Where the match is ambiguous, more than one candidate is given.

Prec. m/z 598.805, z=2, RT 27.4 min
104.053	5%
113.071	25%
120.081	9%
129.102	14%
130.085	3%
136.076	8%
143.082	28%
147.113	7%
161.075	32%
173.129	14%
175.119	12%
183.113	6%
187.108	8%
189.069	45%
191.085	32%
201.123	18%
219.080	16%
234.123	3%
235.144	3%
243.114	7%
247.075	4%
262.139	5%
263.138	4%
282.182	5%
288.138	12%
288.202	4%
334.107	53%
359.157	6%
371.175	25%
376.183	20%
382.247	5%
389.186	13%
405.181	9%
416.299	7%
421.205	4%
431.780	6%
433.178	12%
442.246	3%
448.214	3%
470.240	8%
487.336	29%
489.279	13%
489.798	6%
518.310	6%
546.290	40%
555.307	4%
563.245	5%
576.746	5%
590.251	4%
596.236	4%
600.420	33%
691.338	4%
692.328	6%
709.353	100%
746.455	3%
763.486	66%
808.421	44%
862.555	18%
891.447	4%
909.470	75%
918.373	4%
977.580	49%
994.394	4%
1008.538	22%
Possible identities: {"GMVTVYGLNDK": 0.99}
Molecular formula: C52H85N13O17S; Theoretical neutral mass: 1195.5907 Da; Share of listed intensity explained: 51%; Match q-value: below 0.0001; Protein: ATP-dependent zinc metalloprotease FtsH (ftsH, F0RAL5); Residues: 544-554; Species: Cellulophaga lytica
Marked peaks:
104.053  imm M
129.102  y1-H2O
130.085  y1-NH3
136.076  imm Y
147.113  y1
161.075  a2
173.129  int(VT-CO)
183.113  int(VT-H2O)
189.069  b2
201.123  int(VT)
235.144  int(VY-CO)
262.139  y2
263.138  int(VY)
288.138  b3
359.157  y3-NH3
371.175  b4-H2O
376.183  y3
389.186  b4
470.240  b5-H2O
546.290  y5
691.338  y6-H2O
692.328  y6-NH3
709.353  y6
808.421  y7
909.470  y8
1008.538  y9
Apparently also in the isolation window: SMDVYIAKLR (2+), giving y1 175.119, b2 219.080, y2 288.202, b3 334.107, y3 416.299, b4 433.178, y4 487.336, b5 596.236, y5 600.420, y6 763.486, y7 862.555, y8 977.580

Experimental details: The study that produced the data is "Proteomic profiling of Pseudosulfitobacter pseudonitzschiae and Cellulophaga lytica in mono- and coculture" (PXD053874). Species listed for the study: Cellulophaga lytica and Pseudosulfitobacter pseudonitzschiae. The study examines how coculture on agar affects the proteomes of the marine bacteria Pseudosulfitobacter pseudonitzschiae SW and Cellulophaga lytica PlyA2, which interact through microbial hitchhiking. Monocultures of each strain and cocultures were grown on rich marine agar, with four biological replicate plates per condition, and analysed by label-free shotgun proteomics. Sample details: material: cells from agar colonies; medium: RMAR agar (1.2% agar). Proteolysis: trypsin. Mass spectrometer Orbitrap Exploris 480, fragmentation HCD.